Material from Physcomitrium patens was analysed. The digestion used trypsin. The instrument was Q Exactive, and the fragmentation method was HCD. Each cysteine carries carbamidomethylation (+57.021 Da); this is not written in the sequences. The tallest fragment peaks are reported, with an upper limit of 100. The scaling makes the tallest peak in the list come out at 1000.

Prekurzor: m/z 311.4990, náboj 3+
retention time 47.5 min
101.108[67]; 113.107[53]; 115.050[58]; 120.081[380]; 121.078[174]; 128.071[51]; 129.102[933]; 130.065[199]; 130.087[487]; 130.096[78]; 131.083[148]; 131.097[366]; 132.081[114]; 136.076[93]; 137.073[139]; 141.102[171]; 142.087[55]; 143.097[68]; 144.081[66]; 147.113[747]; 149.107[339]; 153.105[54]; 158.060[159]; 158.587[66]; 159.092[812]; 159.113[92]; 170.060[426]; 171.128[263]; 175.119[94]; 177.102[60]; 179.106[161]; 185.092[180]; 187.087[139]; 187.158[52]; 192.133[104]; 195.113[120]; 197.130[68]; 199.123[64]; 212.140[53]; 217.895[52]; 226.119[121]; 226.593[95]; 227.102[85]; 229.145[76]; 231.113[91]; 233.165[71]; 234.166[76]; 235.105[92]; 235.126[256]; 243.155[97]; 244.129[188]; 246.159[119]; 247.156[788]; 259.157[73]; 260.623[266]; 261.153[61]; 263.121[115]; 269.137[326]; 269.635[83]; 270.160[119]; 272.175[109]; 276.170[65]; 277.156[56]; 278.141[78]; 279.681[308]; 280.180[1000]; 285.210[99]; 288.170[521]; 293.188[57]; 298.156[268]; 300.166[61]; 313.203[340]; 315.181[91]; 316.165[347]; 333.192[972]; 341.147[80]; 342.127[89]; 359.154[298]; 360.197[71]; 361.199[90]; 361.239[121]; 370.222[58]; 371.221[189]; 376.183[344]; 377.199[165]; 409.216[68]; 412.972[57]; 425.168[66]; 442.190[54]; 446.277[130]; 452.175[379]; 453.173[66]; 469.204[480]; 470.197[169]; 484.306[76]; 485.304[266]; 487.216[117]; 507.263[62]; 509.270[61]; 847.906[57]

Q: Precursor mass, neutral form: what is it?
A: 931.475 Da [(m/z − 1.00728) × 3].

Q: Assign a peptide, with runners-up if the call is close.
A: KDDQLWK
Assignment confidence: almost certain, 98%

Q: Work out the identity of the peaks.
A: 147.113 y1+, 333.192 y2+, 446.277 y3+, 244.129 b2+, 359.154 b3+, 487.216 b4+, 129.102 y1-H2O+, 130.087 y1-NH3+, 315.181 y2-H2O+, 316.165 y2-NH3+, 158.587 y2-NH3++, 226.119 b2-H2O+, 227.102 b2-NH3+, 341.147 b3-H2O+, 342.127 b3-NH3+, 469.204 b4-H2O+, 235.105 b4-H2O++, 101.108 a1+, 159.092 immonium W

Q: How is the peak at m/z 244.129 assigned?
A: What appears at m/z 244.129 is b2+, namely the first 2 residues (KD), charge 1+.